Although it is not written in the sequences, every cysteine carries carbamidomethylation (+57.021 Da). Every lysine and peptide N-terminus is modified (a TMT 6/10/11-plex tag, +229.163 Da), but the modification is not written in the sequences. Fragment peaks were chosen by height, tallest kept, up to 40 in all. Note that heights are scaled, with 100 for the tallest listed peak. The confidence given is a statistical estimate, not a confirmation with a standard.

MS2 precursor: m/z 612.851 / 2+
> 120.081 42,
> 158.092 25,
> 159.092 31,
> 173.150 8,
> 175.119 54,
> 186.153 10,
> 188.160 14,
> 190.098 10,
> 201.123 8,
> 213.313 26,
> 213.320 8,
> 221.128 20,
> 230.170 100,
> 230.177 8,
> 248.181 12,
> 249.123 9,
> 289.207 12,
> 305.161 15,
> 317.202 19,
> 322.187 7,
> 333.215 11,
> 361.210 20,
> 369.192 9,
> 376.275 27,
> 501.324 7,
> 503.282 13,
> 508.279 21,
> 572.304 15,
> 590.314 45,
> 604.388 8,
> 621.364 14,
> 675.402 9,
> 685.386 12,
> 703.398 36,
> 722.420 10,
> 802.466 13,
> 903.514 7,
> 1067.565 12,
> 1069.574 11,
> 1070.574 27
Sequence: SWSLVTFR [99%]
Mods: only the fixed ones
Molecular formula: C55[13C]4H90N13[15N]O14
Calculated mass: 1223.6865 Da
From protein: Plectin (Plec, Q9QXS1)
Residues: 1053-1060
Neutral mass: 1223.687 Da
Order taken from the database: none
Ion assignments: y1+ +R (175.119) | y2+ +F (322.187) | y6+ (722.420) | b1+ +S (317.202) | b2+ +W (503.282) | b3+ +S (590.314) | b4+ +L (703.398) | b5+ +V (802.466) | b6+ +T (903.514) | y1-NH3+ (158.092) | y2-NH3+ (305.161) | b3-H2O+ (572.304) | b4-H2O+ (685.386) | a1+ (289.207) | a4+ (675.402) | int SL (201.123) | int TF-CO (221.128) | int TF (249.123) | immonium F (120.081) | immonium W (159.092) | intact tag (230.170)

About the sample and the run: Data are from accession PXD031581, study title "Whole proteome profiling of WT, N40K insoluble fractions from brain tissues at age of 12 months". Sample origin: Mus musculus. Conditions of this sample: run type: fraction series; material: hippocampus; time: 12 months of age; extract: RIPA-insoluble fraction (8 M urea, 2% SDS); tmt mix: wild type and N40K transgenic; fraction: 33. Cleaved with trypsin. MS instrument: Q Exactive HF | fragmentation: HCD.